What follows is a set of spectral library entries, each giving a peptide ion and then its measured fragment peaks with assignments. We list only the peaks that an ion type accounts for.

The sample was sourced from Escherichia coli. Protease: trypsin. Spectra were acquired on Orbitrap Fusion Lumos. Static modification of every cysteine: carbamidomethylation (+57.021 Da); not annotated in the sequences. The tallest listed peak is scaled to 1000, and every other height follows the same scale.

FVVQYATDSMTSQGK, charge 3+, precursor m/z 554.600
1. 147.11 : 87 <y1>
2. 189.09 : 55 <internal-TS>
3. 203.07 : 52 <internal-DS>
4. 204.13 : 188 <y2>
5. 217.08 : 106 <internal-TD>
6. 219.15 : 679 <a2>
7. 228.13 : 334 <internal-VQ>
8. 235.11 : 70 <internal-YA>
9. 247.14 : 466 <b2>
10. 292.13 : 48 <internal-QY>
11. 314.18 : 80 <y3-H2O>
12. 315.17 : 105 <y3-NH3>
13. 327.20 : 83 <internal-VVQ>
14. 332.19 : 143 <y3>
15. 346.21 : 103 <b3>
16. 360.67 : 67 <y7-H2O^2+>
17. 363.17 : 56 <internal-QYA>
18. 391.20 : 115 <internal-VQY>
19. 419.23 : 397 <y4>
20. 446.27 : 86 <a4>
21. 474.27 : 216 <b4>
22. 502.26 : 65 <y5-H2O>
23. 520.27 : 1000 <y5>
24. 609.34 : 79 <a5>
25. 633.30 : 50 <y6-H2O>
26. 637.33 : 216 <b5>
27. 651.31 : 310 <y6>
28. 708.37 : 96 <b6>
29. 720.33 : 83 <y7-H2O>
30. 738.35 : 418 <y7>
31. 835.36 : 72 <y8-H2O>
32. 853.37 : 297 <y8>
33. 936.41 : 115 <y9-H2O>
34. 954.42 : 209 <y9>
35. 1007.45 : 119 <y10-H2O>
36. 1025.46 : 51 <y10>
37. 1170.51 : 131 <y11-H2O>
Estimated probability: 99%